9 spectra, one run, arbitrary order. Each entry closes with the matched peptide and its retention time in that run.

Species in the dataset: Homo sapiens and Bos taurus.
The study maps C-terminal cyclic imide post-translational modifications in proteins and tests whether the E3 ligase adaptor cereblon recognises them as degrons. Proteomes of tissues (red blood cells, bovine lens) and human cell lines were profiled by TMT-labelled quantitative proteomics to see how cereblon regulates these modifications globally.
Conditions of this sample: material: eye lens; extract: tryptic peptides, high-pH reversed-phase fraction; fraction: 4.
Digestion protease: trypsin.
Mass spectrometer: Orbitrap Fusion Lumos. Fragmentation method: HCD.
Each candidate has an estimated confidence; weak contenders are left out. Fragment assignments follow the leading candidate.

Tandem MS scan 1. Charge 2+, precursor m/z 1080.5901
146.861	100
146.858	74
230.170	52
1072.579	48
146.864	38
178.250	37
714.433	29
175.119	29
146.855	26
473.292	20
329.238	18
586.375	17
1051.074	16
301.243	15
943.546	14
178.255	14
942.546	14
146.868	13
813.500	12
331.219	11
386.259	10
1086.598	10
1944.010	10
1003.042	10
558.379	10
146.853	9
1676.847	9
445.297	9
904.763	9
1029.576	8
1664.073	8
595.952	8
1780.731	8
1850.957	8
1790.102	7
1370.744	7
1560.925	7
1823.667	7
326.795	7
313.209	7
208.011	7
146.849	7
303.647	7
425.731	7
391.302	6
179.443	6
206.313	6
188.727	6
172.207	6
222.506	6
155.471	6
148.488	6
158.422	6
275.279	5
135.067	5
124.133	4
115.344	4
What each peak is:
y1: 175.119
whole tag: 230.170
a1: 301.243
y2-H2O: 313.209
b1: 329.238
y2: 331.219
b2: 386.259
a3: 445.297
b3: 473.292
a4: 558.379
b4: 586.375
b5: 714.433
b6: 813.500
b7: 942.546
b7 iso1: 943.546
b8: 1029.576
b9: 1086.598
Candidate: [TMT6plex]-VGSIQVESGPWLAFERR
P(correct): 99%
Recorded at 94.6 min

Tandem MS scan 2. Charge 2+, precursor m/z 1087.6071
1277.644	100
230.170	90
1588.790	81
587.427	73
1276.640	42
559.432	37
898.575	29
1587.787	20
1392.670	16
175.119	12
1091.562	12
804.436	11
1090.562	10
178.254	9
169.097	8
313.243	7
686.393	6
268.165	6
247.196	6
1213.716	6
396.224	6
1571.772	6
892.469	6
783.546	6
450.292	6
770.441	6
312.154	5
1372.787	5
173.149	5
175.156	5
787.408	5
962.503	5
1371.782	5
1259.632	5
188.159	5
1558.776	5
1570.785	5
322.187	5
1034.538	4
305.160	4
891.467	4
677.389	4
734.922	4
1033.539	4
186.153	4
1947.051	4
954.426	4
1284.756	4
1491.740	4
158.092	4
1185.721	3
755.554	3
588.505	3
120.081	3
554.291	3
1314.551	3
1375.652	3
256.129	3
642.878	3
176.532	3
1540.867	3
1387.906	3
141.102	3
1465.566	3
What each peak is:
Imm-F: 120.081
y1-NH3: 158.092
y1: 175.119
whole tag: 230.170
int. ASP: 256.129
int. PAV: 268.165
y2-NH3: 305.160
int. PVD: 312.154
y2: 322.187
int. PAVQ: 396.224
a1: 559.432
b1: 587.427
a3: 755.554
b3: 783.546
y7-NH3: 787.408
y7: 804.436
y8: 891.467
b4: 898.575
y9: 962.503
y10: 1033.539
y10 iso1: 1034.538
y11: 1090.562
y11 iso1: 1091.562
y12: 1276.640
y15: 1587.787
Candidate: [TMT6plex]-K[TMT6plex]PVDWGAASPAVQSFR
P(correct): 99%
Recorded at 70.5 min

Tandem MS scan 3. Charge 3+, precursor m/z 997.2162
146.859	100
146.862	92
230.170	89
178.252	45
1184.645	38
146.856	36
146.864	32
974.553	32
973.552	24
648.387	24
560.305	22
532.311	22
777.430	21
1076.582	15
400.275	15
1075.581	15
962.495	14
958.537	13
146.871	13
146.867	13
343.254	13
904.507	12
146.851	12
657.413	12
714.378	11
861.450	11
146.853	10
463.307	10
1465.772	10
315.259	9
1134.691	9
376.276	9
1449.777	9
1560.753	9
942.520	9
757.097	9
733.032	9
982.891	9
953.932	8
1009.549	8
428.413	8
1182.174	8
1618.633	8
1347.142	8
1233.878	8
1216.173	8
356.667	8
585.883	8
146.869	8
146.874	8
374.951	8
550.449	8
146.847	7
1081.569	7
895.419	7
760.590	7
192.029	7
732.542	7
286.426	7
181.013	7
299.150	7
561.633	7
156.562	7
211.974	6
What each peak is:
whole tag: 230.170
a1: 315.259
b1: 343.254
y1: 376.276
b2: 400.275
y2: 463.307
a3: 532.311
b3: 560.305
y5: 648.387
b5: 714.378
y6: 777.430
b6: 861.450
int. PEFK[TMT6plex]PN: 942.520
b7: 962.495
y8: 973.552
b8: 1075.581
b8 iso1: 1076.582
y10: 1184.645
Candidate: [TMT6plex]-LGC[Carbamidomethyl]PGFTLPEFK[TMT6plex]PNPVEGGASK[TMT6plex]
P(correct): 99%
Recorded at 96.4 min

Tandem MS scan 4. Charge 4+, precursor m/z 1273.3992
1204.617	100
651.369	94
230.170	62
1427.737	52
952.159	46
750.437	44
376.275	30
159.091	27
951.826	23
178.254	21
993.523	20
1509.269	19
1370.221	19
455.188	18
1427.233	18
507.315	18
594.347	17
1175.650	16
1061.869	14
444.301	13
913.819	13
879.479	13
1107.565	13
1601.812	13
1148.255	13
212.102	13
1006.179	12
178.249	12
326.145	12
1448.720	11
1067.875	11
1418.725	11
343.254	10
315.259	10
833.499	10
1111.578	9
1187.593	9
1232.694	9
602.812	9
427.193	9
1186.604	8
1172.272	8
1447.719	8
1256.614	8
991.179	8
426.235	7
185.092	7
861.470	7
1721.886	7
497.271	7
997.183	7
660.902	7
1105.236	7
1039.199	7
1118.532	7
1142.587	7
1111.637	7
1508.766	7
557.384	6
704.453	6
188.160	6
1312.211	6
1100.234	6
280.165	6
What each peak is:
Imm-W: 159.091
int. PS: 185.092
int. PN: 212.102
whole tag: 230.170
a1: 315.259
int. PNN: 326.145
b1: 343.254
y1: 376.275
int. PSLQ: 426.235
b2: 444.301
int. PNNE: 455.188
int. PSLQA: 497.271
y2: 507.315
b3: 557.384
y3: 594.347
y9^2: 602.812
y4: 651.369
b4: 704.453
y5: 750.437
b5: 833.499
y6-H2O: 861.470
y6: 879.479
b19^3: 951.826
b19^3 iso1: 952.159
y7: 993.523
b20^3: 1006.179
b23^3: 1105.236
y8: 1107.565
b15^2: 1175.650
y9-H2O: 1186.604
y9-NH3: 1187.593
y9: 1204.617
b17^2: 1312.211
b19-NH3^2: 1418.725
b19^2: 1427.233
b19^2 iso1: 1427.737
y11: 1447.719
y11 iso1: 1448.720
b20^2: 1508.766
b20^2 iso1: 1509.269
Candidate: [TMT6plex]-ITIFEK[TMT6plex]ENFIGRQWEIC[Carbamidomethyl]DDYPSLQAMGWPNNEVGSMK[TMT6plex]
P(correct): 90%
Recorded at 132.3 min

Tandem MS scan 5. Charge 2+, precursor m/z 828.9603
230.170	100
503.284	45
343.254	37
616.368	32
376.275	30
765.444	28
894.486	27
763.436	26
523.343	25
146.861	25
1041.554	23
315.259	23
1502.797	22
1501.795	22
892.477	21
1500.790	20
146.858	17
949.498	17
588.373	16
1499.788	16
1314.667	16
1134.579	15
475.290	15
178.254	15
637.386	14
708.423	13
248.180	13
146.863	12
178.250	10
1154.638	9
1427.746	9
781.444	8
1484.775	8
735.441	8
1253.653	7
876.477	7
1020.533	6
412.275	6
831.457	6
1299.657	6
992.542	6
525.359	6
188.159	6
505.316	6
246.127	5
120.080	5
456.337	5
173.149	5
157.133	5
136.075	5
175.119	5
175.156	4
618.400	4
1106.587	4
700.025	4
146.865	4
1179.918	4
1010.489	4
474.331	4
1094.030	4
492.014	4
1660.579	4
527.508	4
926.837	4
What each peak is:
Imm-F: 120.080
whole tag: 230.170
a1: 315.259
b1: 343.254
y1: 376.275
a2: 475.290
b2: 503.284
y2: 523.343
a3: 588.373
b3: 616.368
y3: 637.386
y4: 708.423
a4: 735.441
b4: 763.436
y5: 765.444
y6-H2O: 876.477
b5: 892.477
y6: 894.486
b6: 949.498
a7: 992.542
b7: 1020.533
y7: 1041.554
a8: 1106.587
b8: 1134.579
y8: 1154.638
y9: 1314.667
Candidate: [TMT6plex]-LC[Carbamidomethyl]LFEGANFK[TMT6plex]
P(correct): 99%
Recorded at 96.9 min

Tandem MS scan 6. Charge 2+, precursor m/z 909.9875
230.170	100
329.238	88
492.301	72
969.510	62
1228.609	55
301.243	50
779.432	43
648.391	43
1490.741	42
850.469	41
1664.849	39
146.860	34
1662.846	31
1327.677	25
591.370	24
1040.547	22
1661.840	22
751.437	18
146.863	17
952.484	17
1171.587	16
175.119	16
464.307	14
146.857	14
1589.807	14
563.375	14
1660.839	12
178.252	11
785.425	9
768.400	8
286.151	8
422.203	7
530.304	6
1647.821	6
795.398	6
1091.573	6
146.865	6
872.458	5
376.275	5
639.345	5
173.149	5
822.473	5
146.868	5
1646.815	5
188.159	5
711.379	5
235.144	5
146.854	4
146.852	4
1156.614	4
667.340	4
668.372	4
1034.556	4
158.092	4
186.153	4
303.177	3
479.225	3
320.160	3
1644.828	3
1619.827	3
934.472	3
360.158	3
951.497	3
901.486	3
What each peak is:
y1-NH3: 158.092
y1: 175.119
whole tag: 230.170
y3-NH3: 286.151
a1: 301.243
y3: 303.177
int. YVG: 320.160
b1: 329.238
a2: 464.307
b2: 492.301
y6: 530.304
a3: 563.375
b3: 591.370
b4: 648.391
y8-NH3: 711.379
a5: 751.437
y9-NH3: 768.400
b5: 779.432
y9: 785.425
a6: 822.473
b6: 850.469
y10: 872.458
y11-H2O: 951.497
y11-NH3: 952.484
y11: 969.510
b8: 1034.556
y12: 1040.547
b9: 1091.573
y13: 1171.587
y14: 1228.609
y15: 1327.677
y16: 1490.741
Candidate: [TMT6plex]-VYVGMAPSGPTGGLGAR
P(correct): 99%
Recorded at 68.3 min

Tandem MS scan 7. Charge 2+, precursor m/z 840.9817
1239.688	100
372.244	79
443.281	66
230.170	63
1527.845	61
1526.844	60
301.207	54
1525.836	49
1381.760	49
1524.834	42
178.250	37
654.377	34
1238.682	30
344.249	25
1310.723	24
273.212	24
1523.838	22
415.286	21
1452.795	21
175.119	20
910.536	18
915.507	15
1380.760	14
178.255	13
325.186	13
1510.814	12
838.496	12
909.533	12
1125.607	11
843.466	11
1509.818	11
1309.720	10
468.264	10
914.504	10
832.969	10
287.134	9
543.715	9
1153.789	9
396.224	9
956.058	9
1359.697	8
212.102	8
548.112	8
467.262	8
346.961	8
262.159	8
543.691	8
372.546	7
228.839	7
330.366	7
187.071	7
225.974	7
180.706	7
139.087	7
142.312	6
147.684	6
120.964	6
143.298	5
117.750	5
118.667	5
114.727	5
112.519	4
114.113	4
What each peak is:
y1: 175.119
whole tag: 230.170
a1: 273.212
y2-NH3: 287.134
b1: 301.207
int. PNL: 325.186
a2: 344.249
b2: 372.244
int. APNL: 396.224
a3: 415.286
b3: 443.281
int. PNLAA: 467.262
b5: 654.377
b7: 838.496
y8: 843.466
b8: 909.533
y9: 914.504
y12: 1238.682
y13: 1309.720
y14: 1380.760
Candidate: [TMT6plex]-AAAPNLAALQGLGER
P(correct): 99%
Recorded at 76.4 min

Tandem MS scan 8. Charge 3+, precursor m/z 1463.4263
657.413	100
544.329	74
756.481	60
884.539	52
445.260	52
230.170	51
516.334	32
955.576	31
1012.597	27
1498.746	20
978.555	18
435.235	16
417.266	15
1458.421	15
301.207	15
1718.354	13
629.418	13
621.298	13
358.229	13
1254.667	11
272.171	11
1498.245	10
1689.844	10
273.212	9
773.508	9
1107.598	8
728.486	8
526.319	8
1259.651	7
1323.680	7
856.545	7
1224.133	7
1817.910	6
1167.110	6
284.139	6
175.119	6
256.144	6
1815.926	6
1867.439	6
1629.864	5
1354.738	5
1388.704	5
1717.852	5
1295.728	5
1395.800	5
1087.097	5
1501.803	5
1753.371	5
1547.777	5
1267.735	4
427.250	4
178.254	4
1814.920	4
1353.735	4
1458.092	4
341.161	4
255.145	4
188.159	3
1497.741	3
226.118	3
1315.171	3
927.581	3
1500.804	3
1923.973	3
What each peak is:
y1: 175.119
int. AGP: 226.118
whole tag: 230.170
y2-NH3: 255.145
int. PW-CO: 256.144
y2: 272.171
a1: 273.212
int. PW: 284.139
b1: 301.207
int. GPW: 341.161
b2: 358.229
a3: 417.266
b3-H2O: 427.250
y3: 435.235
b3: 445.260
a4: 516.334
b4-H2O: 526.319
b4: 544.329
y5: 621.298
a5: 629.418
b5: 657.413
a6: 728.486
b6: 756.481
a7: 856.545
b7: 884.539
a8: 927.581
b8: 955.576
y6: 978.555
b9: 1012.597
y7: 1107.598
y8: 1254.667
a11: 1267.735
b11: 1295.728
y9: 1353.735
y9 iso1: 1354.738
y21^2: 1497.741
y21^2 iso1: 1498.245
y21^2 iso2: 1498.746
y10: 1500.804
y10 iso1: 1501.803
y13: 1814.920
y13 iso1: 1815.926
Candidate: [TMT6plex]-AGSVLVQAGPWVGYEQANC[Carbamidomethyl]K[TMT6plex]GEQFVFEK[TMT6plex]GEYPR
P(correct): 99%
Recorded at 98.7 min

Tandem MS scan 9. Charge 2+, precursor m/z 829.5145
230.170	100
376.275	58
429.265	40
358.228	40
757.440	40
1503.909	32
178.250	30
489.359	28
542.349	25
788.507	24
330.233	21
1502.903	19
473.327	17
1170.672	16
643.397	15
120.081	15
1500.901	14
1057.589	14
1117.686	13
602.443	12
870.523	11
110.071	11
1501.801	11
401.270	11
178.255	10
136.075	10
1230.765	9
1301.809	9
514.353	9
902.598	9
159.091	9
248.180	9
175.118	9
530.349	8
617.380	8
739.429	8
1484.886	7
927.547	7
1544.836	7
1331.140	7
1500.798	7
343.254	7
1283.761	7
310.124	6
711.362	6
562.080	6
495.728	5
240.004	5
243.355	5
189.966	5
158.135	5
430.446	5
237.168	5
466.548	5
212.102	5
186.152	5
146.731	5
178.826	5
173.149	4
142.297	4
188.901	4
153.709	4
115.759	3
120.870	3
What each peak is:
whole tag: 230.170
a1: 330.233
b1: 358.228
y1: 376.275
a2: 401.270
b2: 429.265
y2: 489.359
a3: 514.353
b3: 542.349
y3: 602.443
b4: 643.397
b5-H2O: 739.429
b5: 757.440
y5: 788.507
b6: 870.523
b7: 927.547
Candidate: [TMT6plex]-QALTNIGEILK[TMT6plex]
P(correct): 99%
Recorded at 95.4 min